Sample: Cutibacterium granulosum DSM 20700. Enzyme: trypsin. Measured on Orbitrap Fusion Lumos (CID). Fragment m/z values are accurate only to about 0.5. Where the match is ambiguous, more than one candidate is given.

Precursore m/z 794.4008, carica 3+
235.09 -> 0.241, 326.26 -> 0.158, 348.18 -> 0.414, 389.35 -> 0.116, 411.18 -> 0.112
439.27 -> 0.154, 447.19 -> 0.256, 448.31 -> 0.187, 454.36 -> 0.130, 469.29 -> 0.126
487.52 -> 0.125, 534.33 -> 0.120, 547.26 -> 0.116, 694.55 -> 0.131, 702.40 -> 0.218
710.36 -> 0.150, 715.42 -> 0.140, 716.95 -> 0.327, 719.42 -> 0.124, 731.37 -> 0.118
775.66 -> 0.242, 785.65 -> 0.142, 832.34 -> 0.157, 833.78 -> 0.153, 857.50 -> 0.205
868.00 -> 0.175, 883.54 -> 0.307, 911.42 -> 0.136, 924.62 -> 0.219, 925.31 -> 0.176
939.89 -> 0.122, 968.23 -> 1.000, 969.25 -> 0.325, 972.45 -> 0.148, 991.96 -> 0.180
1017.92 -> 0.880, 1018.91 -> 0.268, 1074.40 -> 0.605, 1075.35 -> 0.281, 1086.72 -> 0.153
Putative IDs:
* SFLVSNALYWIDEFHVDGLR, probable, 90%
Modified residues: none | Formula: C112H161N27O31 | Monoisotopic mass: 2380.1852 Da | Error: -1.9 ppm | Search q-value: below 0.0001 | Measured neutral mass: 2380.181 Da
Explained peaks: [(235.09, "b2"), (348.18, "b3"), (447.19, "b4"), (534.33, "b5"), (702.40, "b7-NH3"), (719.42, "b7"), (775.66, "y12++"), (832.34, "b8"), (924.62, "y15++"), (968.23, "y16++"), (972.45, "y8"), (1017.92, "y17++"), (1074.40, "y18++")]